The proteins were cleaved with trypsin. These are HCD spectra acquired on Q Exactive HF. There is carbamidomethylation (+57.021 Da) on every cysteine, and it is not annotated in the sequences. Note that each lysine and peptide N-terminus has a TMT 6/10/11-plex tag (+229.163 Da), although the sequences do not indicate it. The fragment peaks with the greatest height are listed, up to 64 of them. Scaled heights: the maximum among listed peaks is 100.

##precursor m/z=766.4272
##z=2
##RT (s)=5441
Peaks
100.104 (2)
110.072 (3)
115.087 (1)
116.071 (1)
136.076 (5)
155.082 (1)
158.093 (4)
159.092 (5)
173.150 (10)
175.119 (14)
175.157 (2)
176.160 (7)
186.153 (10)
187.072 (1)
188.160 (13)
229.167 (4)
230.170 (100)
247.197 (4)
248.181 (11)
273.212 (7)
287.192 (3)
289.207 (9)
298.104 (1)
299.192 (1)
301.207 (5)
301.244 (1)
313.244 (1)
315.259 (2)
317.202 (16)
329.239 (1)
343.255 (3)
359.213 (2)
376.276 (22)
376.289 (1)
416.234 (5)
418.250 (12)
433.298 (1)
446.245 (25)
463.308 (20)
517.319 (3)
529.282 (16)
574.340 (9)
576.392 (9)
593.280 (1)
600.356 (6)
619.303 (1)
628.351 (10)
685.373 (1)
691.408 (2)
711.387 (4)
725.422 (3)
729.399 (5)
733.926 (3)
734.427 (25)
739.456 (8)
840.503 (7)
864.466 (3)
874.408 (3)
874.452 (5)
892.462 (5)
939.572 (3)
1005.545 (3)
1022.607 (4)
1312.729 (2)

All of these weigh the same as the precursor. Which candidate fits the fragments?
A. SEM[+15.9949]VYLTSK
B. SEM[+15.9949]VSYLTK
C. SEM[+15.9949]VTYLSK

Option: C; peptide: SEM[+15.9949]VTYLSK.

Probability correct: 0.99
Marked peaks:
| m/z | ion |
|---|---|
| 376.276 | y1 |
| 463.308 | y2 |
| 576.392 | y3 |
| 739.456 | y4 |
| 840.503 | y5 |
| 939.572 | y6 |
| 317.202 | b1 |
| 446.245 | b2 |
| 593.280 | b3 |
| 1022.607 | y7-CH4SO |
| 529.282 | b3-CH4SO |
| 628.351 | b4-CH4SO |
| 729.399 | b5-CH4SO |
| 892.462 | b6-CH4SO |
| 1005.545 | b7-CH4SO |
| 289.207 | a1 |
| 418.250 | a2 |
| 734.427 | prec-CH4SO^2 |
| 136.076 | imm Y |
| 230.170 | tag ion |